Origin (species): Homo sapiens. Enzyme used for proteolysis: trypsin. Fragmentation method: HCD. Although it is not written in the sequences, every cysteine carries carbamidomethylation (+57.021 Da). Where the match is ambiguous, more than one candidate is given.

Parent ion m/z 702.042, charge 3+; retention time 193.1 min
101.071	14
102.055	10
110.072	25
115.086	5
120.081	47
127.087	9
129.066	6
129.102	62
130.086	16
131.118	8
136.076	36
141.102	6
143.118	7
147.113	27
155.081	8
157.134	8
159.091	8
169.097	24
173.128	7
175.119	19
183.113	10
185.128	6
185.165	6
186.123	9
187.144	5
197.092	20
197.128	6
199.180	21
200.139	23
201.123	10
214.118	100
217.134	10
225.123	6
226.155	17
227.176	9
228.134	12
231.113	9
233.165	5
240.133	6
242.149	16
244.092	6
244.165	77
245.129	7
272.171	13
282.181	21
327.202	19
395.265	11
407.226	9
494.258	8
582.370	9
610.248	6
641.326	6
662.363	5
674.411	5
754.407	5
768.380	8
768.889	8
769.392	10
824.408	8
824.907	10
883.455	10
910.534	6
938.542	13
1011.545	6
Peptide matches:
1. VNIIQFGTGYKELFSYPK [99%]
Mods: none | Chemical formula: C101H150N22O27 | Calculated mass: 2103.1041 Da | Share of listed intensity explained: 65% | Bond coverage: 11 of 17 | Taxon: Homo sapiens | Neutral mass: 2103.104 Da
Explained peaks: Imm-Q at 101.07, Imm-E at 102.06, Imm-F at 120.08, y1-H2O at 129.10, y1-NH3 at 130.09, Imm-Y at 136.08, y1 at 147.11, a2 at 186.12, b2-NH3 at 197.09, int II-CO at 199.18, int NI-CO at 200.14, b2 at 214.12, y2-H2O at 226.16, int II at 227.18, int NI at 228.13, int IQ at 242.15, y2 at 244.17, b3 at 327.20, y3 at 407.23, y4 at 494.26, y5 at 641.33, y6 at 754.41, y13++ at 768.89, y13++ M+1 at 769.39, y14-NH3++ at 824.41, y14-NH3++ M+1 at 824.91, y7 at 883.46, y8 at 1011.55